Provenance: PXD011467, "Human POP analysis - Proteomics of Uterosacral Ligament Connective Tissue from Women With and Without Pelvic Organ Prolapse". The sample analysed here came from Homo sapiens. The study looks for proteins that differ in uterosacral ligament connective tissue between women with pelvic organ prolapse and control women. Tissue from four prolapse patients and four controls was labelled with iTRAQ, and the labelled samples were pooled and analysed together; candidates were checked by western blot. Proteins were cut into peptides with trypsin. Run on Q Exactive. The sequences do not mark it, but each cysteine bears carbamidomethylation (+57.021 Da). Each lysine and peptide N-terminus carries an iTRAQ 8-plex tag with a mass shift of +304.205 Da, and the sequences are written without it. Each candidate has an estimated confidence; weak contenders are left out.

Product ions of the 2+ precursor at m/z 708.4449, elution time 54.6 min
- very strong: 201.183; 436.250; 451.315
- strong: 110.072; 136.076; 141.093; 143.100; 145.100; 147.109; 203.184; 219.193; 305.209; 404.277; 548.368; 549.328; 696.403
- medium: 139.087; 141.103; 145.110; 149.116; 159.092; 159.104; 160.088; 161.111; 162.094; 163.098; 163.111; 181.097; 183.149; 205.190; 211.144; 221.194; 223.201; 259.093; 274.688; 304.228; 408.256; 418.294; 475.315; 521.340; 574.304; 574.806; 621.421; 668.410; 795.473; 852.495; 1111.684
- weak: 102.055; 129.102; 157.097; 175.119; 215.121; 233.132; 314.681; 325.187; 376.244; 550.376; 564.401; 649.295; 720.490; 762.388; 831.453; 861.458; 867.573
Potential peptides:
#1 MIFVGIK, confident
PTMs: only the fixed ones
Elemental formula: C53[13C]14H114N14[15N]2O14S
Monoisotopic mass: 1414.8832 Da
Mass error: -5.6 ppm
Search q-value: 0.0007
Protein match: Cytochrome c (CYCS, P99999)
Taxon: Homo sapiens
Neutral mass: 1414.875 Da
Residues whose order the peaks leave open: none
Labelled peaks: y1 = 451.315, b1 = 436.250, b3 = 696.403, b2 = 549.328, y3 = 621.421, b5 = 852.495, b4 = 795.473, a1 = 408.256, a2 = 521.340, a3 = 668.410, y4 = 720.490, y2 = 564.401